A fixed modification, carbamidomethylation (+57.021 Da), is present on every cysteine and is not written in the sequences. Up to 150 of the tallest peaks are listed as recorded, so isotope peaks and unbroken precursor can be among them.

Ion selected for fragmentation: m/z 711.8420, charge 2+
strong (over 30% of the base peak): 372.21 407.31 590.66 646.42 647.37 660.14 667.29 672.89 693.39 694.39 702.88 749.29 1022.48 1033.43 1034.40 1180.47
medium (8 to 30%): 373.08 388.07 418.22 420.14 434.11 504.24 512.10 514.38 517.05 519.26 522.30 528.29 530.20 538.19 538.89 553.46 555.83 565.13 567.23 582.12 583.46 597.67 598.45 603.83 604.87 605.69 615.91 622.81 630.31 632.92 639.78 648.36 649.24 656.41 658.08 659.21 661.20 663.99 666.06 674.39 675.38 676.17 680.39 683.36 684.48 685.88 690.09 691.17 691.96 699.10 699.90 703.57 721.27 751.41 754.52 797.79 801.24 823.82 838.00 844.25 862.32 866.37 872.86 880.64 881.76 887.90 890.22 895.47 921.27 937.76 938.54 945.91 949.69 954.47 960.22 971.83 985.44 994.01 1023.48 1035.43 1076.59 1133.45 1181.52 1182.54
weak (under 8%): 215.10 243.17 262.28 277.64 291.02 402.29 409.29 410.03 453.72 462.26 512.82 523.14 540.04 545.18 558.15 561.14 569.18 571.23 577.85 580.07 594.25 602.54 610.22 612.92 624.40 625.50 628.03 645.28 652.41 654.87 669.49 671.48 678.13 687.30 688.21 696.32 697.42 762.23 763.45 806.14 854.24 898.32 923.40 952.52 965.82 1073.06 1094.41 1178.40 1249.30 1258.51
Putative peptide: LESACIETVESGK (confidence 90%)
Mods: only the fixed ones
Chemical formula: C58H99N15O24S
Monoisotopic mass: 1421.6708 Da
Explained intensity: 17%
Cleavages seen: 7 of 12
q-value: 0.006
Protein match: Isocitrate dehydrogenase [NADP] (KP509_13G063700, A0A8T2TGD2)
Protein positions: 421-433
Measured neutral mass: 1421.669 Da
What each peak is: a2 215.10, b2 243.17, y3 291.02, y4 420.14, y5 519.26, b5 561.14, y11^2 590.66, b6 674.39, parent-H2O^2 702.88, y7 749.29, y8 862.32, b9-H2O 985.44, y9 1022.48, y11 1180.47, y11 iso1 1181.52, b12-H2O 1258.51

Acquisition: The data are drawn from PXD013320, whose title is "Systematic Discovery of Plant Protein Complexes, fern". The sample derives from Ceratopteris richardii. The sample: run type: fraction series; material: frond extract; extract: native extract, size exclusion chromatography. Proteolysis: trypsin. MS/MS acquired on Orbitrap Fusion. MS2 resolution: low (0.5 m/z tolerance).